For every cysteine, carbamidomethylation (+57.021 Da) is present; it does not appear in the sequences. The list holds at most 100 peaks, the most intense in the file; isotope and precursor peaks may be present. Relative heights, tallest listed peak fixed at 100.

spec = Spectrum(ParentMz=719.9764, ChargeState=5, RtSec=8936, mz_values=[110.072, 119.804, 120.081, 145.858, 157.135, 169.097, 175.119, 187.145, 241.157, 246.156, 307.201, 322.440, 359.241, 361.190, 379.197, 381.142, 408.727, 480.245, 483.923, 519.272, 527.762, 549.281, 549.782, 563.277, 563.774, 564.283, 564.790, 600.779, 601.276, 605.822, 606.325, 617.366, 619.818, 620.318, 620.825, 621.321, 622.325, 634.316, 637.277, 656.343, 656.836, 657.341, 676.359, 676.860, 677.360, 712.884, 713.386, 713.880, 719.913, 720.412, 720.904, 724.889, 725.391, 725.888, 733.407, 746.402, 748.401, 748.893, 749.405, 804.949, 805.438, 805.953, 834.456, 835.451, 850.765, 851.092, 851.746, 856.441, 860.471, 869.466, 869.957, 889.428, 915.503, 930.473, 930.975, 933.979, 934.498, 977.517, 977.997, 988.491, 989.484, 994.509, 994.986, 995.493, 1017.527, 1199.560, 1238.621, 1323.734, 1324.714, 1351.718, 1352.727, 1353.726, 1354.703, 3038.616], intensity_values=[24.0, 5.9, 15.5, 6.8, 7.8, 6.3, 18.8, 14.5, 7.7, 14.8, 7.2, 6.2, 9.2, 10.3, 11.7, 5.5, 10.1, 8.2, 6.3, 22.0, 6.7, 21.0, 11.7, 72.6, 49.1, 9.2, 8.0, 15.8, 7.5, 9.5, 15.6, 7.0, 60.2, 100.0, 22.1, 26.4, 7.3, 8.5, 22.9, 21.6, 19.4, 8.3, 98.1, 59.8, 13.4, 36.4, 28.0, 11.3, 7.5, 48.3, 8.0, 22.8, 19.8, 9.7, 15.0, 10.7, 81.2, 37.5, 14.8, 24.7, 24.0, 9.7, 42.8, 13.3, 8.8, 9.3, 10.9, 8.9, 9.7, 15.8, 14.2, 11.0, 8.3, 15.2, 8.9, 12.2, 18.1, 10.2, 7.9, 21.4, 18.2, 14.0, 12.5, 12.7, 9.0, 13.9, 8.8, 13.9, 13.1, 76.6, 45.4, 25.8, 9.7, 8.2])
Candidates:
1. SGNTFRPEVHLLPPPSEELALNELVTLTCLAR with a sodium ion in place of a proton (+21.982 Da); the site is not settled (0.90)
Neutral mass: 3594.846 Da
Fragment matches:
620.318 y5
676.359 b12++
748.401 y13++
1351.718 b12
563.277 b10++
619.818 b11++
676.860 b12++ isotope
563.774 b10++ isotope
1352.727 b12 isotope
834.456 y7
712.884 y12++
713.386 y12++ isotope
621.321 y5 isotope
1353.726 b12 2nd isotope
804.949 y14++
110.072 imm. H
724.889 b13++
519.272 y4
656.343 y11++
988.491 b9
725.391 b13++ isotope
175.119 y1
869.466 y15++
120.081 imm. F
733.407 y6
246.156 y2
994.509 b18++
677.360 b12++ 2nd isotope
933.979 y16++
379.197 internal PPPS
889.428 b8
977.517 y17++
408.727 y7-H2O++
860.471 y15-H2O++
725.888 b13++ 2nd isotope
851.092 b23+++ isotope
359.241 y3
1017.527 y18-NH3++
856.441 b16-H2O++
850.765 b23+++
1238.621 b11
915.503 y8-H2O
622.325 y5 2nd isotope

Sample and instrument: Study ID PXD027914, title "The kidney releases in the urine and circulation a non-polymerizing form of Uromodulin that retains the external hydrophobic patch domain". Sample from Homo sapiens. Protease: trypsin. Fragmentation was carried out by HCD.